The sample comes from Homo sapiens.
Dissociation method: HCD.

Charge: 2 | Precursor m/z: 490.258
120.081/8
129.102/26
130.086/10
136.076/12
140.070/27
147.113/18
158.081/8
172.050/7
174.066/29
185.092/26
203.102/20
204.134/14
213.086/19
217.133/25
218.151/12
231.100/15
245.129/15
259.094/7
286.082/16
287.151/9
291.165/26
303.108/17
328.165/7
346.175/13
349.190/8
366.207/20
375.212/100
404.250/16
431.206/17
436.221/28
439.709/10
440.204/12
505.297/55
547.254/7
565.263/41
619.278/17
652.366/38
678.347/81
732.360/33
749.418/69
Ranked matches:
  ETPFTLSGK: 99%
Calculated monoisotopic mass: 978.5022 Da
Intensity explained: 55%
Protein match: Dedicator of cytokinesis protein 10 (DOCK10, Q96BY6)
Position in protein: 1980-1988
What each peak is: 120.081 F immonium | 129.102 y1-H2O | 130.086 y1-NH3 | 147.113 y1 | 203.102 a2 | 204.134 y2 | 213.086 b2-H2O | 217.133 int. PF-CO | 231.100 b2 | 245.129 int. PF | 291.165 y3 | 328.165 int. TPF-H2O | 346.175 int. TPF | 366.207 y7-H2O 2+ | 375.212 y7 2+ | 404.250 y4 | 505.297 y5 | 652.366 y6 | 749.418 y7